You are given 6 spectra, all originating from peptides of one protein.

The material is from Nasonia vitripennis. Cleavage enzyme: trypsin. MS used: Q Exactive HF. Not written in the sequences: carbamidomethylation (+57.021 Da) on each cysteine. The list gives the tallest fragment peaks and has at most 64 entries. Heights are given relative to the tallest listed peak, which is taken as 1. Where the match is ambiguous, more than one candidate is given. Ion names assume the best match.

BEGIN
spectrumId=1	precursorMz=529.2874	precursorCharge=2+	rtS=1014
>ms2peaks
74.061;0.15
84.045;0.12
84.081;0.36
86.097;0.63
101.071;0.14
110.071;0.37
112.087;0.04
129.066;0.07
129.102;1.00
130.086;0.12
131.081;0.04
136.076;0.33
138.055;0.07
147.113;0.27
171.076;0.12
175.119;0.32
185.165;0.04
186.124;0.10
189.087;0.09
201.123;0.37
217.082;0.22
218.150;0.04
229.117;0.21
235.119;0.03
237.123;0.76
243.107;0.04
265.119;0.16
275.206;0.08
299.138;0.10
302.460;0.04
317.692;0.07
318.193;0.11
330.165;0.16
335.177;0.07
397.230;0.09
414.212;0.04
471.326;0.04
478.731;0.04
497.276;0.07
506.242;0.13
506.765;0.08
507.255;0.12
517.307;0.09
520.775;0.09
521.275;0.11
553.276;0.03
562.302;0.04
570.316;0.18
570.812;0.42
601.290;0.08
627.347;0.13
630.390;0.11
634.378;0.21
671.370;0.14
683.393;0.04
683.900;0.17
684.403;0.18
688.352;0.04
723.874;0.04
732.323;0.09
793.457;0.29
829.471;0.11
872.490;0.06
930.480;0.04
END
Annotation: 147.11: y1 | 275.21: y2 | 517.31: y4 | 630.39: y5 | 793.46: y6 | 397.23: y6++ | 265.12: b2 | 129.10: y1-H2O | 130.09: y1-NH3 | 74.06: a1 | 237.12: a2 | 520.78: p-NH3++ | 84.05: Imm-Q-NH3 | 84.08: Imm-K-NH3 | 86.10: Imm-L/I | 101.07: Imm-Q | 136.08: Imm-Y | 521.28: p-NH3++ M+1
Possible peptides:
1) TYYLNQKK: near certain, 99%

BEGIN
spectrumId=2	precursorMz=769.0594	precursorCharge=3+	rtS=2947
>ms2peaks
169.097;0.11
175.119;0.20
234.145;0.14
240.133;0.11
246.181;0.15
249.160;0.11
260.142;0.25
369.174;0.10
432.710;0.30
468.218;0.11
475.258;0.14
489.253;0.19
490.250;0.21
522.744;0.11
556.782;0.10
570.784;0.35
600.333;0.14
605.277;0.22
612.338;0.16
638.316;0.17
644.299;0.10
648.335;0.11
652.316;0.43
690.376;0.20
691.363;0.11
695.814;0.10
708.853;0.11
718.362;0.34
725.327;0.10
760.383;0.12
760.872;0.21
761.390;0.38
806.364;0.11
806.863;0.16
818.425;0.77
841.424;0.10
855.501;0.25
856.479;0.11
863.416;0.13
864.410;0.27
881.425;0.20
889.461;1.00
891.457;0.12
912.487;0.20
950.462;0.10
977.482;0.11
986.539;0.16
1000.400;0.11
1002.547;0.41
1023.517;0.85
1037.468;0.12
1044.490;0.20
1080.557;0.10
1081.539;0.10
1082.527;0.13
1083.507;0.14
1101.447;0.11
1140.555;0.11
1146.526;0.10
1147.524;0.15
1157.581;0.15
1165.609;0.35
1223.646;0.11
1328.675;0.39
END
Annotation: 246.18: y2 | 490.25: y4 | 818.43: y8 | 889.46: y9 | 1002.55: y10 | 1165.61: y11 | 1328.68: y12 | 1023.52: y18++ | 260.14: b2 | 864.41: b7 | 432.71: b7++ | 489.25: b8++ | 1140.56: b9 | 570.78: b9++ | 652.32: b10++ | 708.85: b11++ | 468.22: int(PNQQ) | 605.28: int(PNQQH) | 718.36: int(PNQQHI)
Possible peptides:
1) MKPNQQHIYYIAGASIDEVK: near certain, 99%

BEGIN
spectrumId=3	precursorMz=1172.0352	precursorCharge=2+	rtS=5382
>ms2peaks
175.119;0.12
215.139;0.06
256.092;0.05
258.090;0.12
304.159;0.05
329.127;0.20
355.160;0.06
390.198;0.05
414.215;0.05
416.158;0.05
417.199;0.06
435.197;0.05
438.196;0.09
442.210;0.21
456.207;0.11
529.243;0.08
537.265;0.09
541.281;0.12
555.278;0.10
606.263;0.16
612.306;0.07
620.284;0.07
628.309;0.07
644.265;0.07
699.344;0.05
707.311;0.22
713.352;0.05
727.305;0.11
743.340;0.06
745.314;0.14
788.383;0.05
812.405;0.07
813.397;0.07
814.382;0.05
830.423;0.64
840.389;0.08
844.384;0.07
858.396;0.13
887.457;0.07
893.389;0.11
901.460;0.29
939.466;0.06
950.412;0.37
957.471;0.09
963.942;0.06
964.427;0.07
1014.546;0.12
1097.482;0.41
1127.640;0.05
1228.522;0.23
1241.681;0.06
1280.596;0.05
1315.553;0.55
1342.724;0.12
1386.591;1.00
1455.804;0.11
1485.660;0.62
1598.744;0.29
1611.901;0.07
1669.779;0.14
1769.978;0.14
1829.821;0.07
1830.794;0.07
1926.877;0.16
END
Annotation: 175.12: y1 | 304.16: y2 | 435.20: y3 | 606.26: y5 | 707.31: y6 | 893.39: y7 | 950.41: y8 | 1097.48: y9 | 1228.52: y10 | 1315.55: y11 | 1386.59: y12 | 1485.66: y13 | 743.34: y13++ | 1598.74: y14 | 1669.78: y15 | 1829.82: y16 | 1926.88: y17 | 963.94: y17++ | 215.14: b2 | 417.20: b4 | 745.31: b7 | 858.40: b8 | 957.47: b9 | 727.31: b7-H2O | 840.39: b8-H2O | 939.47: b9-H2O | 258.09: int(PC) | 329.13: int(PCA) | 416.16: int(SPCA) | 442.21: int(PCAL) | 541.28: int(PCALV)
Possible peptides:
1) LTDSPCALVASMFGWTGNMER: near certain, 99%
Likely interfering peptide: DGTVTVGTGVITNLLAPLTENEK, charge 2, m/z 1171.63; its peaks: 390.20: y3 | 620.28: y5 | 788.38: b9 | 830.42: y7 | 901.46: y8 | 1014.55: y9 | 1342.72: y12 | 1455.80: y13 | 1611.90: y15

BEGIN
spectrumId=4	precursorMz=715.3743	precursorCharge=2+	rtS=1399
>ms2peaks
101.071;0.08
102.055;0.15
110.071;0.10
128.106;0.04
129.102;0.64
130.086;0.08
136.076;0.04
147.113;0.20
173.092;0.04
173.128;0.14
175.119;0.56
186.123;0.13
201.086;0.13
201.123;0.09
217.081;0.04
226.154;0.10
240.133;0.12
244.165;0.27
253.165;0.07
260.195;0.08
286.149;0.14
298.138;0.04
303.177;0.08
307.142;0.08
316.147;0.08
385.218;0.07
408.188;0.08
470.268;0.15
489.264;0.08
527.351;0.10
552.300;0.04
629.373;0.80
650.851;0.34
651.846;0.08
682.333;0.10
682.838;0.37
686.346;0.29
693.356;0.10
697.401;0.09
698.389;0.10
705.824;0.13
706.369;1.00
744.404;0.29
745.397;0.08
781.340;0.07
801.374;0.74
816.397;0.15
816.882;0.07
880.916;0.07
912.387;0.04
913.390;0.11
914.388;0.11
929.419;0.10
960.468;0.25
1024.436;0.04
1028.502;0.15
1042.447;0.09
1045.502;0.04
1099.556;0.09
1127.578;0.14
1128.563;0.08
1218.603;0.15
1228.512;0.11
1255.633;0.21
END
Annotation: 175.12: y1 | 303.18: y2 | 629.37: y5 | 744.40: y6 | 960.47: y8 | 650.85: y11++ | 201.09: b2 | 470.27: b4 | 686.35: b6 | 801.37: b7 | 929.42: b8 | 1028.50: b9 | 1127.58: b10 | 1255.63: b11 | 286.15: y2-NH3 | 385.22: y3-NH3 | 1099.56: y9-NH3 | 102.06: a1 | 173.09: a2 | 706.37: p-H2O++ | 217.08: int(TD) | 101.07: Imm-Q
Possible peptides:
1) EALRTDDQVVQR: near certain, 99%

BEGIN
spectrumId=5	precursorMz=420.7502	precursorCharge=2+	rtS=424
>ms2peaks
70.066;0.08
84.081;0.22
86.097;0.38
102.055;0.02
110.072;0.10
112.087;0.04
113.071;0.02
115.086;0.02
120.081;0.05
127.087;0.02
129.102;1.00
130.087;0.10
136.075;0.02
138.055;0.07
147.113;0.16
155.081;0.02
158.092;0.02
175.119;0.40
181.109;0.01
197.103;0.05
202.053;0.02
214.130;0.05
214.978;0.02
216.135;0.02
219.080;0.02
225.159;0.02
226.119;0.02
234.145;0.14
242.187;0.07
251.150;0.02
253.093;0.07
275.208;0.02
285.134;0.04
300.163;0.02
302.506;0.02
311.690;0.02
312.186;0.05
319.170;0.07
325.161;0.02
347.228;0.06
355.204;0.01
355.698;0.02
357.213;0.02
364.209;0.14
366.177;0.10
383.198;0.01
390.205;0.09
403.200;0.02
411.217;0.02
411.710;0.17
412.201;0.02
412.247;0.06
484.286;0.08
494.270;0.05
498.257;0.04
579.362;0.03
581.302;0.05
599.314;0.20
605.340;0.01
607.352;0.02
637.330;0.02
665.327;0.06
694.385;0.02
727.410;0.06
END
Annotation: 147.11: y1 | 234.15: y2 | 347.23: y3 | 484.29: y4 | 599.31: y5 | 300.16: y5++ | 727.41: y6 | 364.21: y6++ | 242.19: b2 | 357.21: b3 | 494.27: b4 | 607.35: b5 | 694.39: b6 | 129.10: y1-H2O | 130.09: y1-NH3 | 216.14: y2-H2O | 581.30: y5-H2O | 355.20: y6-H2O++ | 355.70: y6-NH3++ | 225.16: b2-NH3 | 579.36: a5 | 366.18: int(DHI) | 84.08: Imm-K-NH3 | 86.10: Imm-L/I | 110.07: Imm-H
Possible peptides:
1) LKDHISK: near certain, 99%

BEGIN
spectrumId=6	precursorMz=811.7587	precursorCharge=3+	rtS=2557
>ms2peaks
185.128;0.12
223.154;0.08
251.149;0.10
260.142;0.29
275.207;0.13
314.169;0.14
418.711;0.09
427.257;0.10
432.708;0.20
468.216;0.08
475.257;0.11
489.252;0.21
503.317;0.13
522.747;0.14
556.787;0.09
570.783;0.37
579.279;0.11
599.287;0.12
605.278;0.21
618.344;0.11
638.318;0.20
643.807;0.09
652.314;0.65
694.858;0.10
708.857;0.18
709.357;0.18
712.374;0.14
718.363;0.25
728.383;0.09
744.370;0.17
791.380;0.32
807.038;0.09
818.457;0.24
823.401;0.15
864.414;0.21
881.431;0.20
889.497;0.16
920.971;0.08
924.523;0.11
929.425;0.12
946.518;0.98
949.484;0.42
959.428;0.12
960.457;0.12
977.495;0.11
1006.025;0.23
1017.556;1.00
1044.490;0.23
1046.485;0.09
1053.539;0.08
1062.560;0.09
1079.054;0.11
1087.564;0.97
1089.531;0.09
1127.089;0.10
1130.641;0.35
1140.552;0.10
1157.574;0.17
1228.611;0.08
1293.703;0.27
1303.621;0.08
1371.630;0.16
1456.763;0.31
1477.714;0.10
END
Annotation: 275.21: y2 | 503.32: y4 | 618.34: y5 | 818.46: y7 | 889.50: y8 | 946.52: y9 | 1017.56: y10 | 1130.64: y11 | 1293.70: y12 | 1456.76: y13 | 1087.56: y19++ | 260.14: b2 | 864.41: b7 | 432.71: b7++ | 977.50: b8 | 489.25: b8++ | 1140.55: b9 | 570.78: b9++ | 1303.62: b10 | 652.31: b10++ | 708.86: b11++ | 744.37: b12++ | 1079.05: y19-NH3++ | 643.81: b10-NH3++ | 185.13: int(IA) | 223.15: int(HI-CO) | 251.15: int(HI) | 468.22: int(PNQQ) | 605.28: int(PNQQH) | 718.36: int(PNQQHI) | 709.36: b11++ M+1
Possible peptides:
1) MKPNQQHIYYIAGASIDEVKK: near certain, 99%
Likely interfering peptide: RNDNVLVLCETYHQDM[+15.9949]SPTK, charge 3, m/z 812.72; its peaks: 579.28: y5 | 599.29: b5 | 712.37: b6 | 924.52: b8 | 959.43: y8 | 1477.71: b12

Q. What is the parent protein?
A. Heat shock protein 83 (100114164, A0A7M7G1R4).

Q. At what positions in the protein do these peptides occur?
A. EALRTDDQVVQR (41-52), MKPNQQHIYYIAGASIDEVK (533-552), MKPNQQHIYYIAGASIDEVKK (533-553), LKDHISK (628-634), LTDSPCALVASMFGWTGNMER (641-661), TYYLNQKK (677-684).

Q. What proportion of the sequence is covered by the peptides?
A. covered=69; length=790 residues; coverage=9%